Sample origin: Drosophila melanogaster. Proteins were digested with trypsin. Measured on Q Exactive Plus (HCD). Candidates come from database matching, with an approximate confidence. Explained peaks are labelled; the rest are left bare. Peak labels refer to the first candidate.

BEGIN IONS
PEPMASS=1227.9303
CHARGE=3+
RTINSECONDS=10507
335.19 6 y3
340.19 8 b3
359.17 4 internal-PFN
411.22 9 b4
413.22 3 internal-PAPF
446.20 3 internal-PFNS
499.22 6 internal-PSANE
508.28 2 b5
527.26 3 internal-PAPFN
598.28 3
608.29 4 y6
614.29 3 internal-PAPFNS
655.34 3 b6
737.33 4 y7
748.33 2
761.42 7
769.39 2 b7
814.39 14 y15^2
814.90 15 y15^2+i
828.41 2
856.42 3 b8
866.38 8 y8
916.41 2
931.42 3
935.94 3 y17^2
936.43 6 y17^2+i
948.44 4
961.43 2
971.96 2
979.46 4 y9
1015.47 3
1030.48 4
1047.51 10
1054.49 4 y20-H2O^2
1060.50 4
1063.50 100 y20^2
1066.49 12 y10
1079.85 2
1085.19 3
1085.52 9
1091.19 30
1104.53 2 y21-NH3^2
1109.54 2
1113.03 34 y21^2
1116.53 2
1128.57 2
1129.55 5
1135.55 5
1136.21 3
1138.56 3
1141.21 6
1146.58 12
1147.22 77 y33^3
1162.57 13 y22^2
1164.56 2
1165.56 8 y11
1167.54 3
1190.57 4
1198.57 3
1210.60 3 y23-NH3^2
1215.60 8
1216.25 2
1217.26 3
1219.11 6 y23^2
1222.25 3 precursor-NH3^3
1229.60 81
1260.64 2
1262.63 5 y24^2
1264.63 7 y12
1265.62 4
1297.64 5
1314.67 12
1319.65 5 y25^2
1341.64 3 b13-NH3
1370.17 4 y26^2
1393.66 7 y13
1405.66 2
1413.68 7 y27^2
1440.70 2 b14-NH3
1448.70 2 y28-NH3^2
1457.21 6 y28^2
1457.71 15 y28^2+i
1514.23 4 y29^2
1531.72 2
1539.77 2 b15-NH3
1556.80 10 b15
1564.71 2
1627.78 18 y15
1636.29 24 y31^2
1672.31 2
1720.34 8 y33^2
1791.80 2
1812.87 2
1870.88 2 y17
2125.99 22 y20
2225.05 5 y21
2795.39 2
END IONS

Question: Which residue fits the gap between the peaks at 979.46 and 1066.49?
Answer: Difference 87.03, in line with serine (S) (residue mass 87.03).

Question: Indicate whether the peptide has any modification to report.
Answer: The answer is no.

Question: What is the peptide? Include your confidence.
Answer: IEPAPFNSSTNSLVVPSANEPHEVVSIEESADSTK [near certain]